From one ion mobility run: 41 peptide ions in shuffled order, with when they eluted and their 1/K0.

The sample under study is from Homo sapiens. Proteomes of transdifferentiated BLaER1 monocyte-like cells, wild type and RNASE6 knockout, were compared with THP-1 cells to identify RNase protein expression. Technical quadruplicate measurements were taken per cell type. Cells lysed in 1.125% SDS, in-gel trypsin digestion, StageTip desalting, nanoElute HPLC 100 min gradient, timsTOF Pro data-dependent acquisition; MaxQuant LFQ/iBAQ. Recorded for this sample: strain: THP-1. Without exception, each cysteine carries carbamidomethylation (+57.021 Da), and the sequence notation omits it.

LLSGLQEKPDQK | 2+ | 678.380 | 18.5 min | 0.987
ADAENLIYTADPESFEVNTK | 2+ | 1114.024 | 73.9 min | 1.225
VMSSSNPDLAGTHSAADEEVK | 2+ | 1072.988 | 25.5 min | 1.169
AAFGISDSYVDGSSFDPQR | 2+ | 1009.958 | 70.3 min | 1.151
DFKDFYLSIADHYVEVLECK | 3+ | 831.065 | 92.2 min | 0.959
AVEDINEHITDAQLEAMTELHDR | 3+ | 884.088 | 69.8 min | 1.082
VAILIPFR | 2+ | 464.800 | 72.0 min | 0.793
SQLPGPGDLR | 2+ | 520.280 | 34.7 min | 0.837
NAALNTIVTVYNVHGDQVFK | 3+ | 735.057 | 73.2 min | 0.917
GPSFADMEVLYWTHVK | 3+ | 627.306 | 82.9 min | 0.893
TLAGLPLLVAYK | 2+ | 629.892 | 81.3 min | 0.926
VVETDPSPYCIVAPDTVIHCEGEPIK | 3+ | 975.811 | 70.5 min | 1.003
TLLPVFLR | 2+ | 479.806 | 76.3 min | 0.836
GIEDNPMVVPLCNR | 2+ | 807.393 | 22.9 min | 1.025
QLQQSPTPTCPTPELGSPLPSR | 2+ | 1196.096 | 57.9 min | 1.229
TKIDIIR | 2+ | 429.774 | 18.0 min | 0.786
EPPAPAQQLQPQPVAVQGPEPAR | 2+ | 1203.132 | 51.5 min | 1.260
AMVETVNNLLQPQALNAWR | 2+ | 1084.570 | 84.6 min | 1.210
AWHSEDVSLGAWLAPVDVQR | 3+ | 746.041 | 80.6 min | 0.904
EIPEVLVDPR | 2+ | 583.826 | 57.0 min | 0.925
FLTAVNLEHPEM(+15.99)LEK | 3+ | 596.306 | 57.7 min | 0.882
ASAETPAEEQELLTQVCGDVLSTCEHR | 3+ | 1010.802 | 78.8 min | 1.118
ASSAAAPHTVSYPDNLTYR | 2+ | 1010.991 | 38.5 min | 1.165
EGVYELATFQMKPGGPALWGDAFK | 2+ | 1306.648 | 85.8 min | 1.413
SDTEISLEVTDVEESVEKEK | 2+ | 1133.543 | 73.2 min | 1.369
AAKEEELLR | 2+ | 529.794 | 11.4 min | 0.861
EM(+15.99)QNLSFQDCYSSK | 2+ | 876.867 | 36.5 min | 1.046
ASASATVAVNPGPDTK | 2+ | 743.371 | 19.3 min | 1.000
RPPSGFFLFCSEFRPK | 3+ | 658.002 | 69.7 min | 0.934
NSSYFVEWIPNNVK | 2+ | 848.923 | 76.5 min | 1.073
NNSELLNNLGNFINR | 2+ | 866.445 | 79.1 min | 1.078
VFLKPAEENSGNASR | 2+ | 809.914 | 15.2 min | 1.058
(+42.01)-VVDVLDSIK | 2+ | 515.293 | 78.9 min | 0.891
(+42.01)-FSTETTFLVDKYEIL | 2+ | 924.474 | 91.3 min | 1.118
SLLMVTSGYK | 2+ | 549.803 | 48.5 min | 0.865
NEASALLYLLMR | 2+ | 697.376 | 90.6 min | 0.965
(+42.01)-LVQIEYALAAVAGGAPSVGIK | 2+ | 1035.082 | 94.4 min | 1.182
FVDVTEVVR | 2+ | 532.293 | 53.8 min | 0.862
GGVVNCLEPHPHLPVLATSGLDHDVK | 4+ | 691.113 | 63.6 min | 0.980
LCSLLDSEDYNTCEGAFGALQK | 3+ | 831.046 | 76.2 min | 1.039
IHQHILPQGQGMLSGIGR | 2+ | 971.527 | 47.1 min | 1.154